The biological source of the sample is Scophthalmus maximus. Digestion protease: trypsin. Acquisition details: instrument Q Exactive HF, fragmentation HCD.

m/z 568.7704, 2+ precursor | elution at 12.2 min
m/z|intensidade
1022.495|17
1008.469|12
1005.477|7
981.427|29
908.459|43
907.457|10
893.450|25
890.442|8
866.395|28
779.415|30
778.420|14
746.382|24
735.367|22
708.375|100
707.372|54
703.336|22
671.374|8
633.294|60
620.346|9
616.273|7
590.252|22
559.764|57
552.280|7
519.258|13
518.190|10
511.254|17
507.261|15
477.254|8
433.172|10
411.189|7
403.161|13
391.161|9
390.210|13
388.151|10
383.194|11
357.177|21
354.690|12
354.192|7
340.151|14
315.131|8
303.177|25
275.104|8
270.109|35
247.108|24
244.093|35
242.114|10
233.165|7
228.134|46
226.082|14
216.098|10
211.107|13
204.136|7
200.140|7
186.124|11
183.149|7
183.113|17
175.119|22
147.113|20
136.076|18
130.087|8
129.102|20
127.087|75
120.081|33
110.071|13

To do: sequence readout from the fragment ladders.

With a charge of 2+, the precursor at m/z 568.7704 amounts to 1135.526 Da as a neutral molecule.

Reading the y ions from the C-terminus, with water plus a proton (19.018) as the start:
y1 175.119: +156.101 = R
y2 303.177: +128.058 = Q
y3 390.210: +87.033 = S
y4 519.258: +129.048 = E
y5 633.294: +114.036 = N
y6 746.382: +113.088 = L/I
y7 893.450: +147.068 = F
y8 1008.469: +115.019 = D
MH+ minus the last y ion: 128.06 = Q

b ladder, starting at 1.007 for a proton, read from the N-terminus:
b2 244.093: +243.086 = possibly D + Q, or E + N, or G + W (order not shown)
b3 391.161: +147.068 = F

Peptide: QDFINESQR | calculated mass: 1135.526 Da. Telling L from I takes more than these masses.

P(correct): 99%
Peak identities: y1 at 175.119; y2 at 303.177; y3 at 390.210; y4 at 519.258; y5 at 633.294; y6 at 746.382; y7 at 893.450; y8 at 1008.469; b2 at 244.093; b3 at 391.161; y5-17 at 616.273; b2-18 at 226.082; a2 at 216.098; p-18(2+) at 559.764; imm(F) at 120.081
Probably mixed in: LNEAPVSGYGK, charge 2, m/z 567.79; its peaks: y1 at 147.113; y2 at 204.136; b2 at 228.134; b3 at 357.177; y5 at 511.254; y7 at 707.372; y9 at 907.457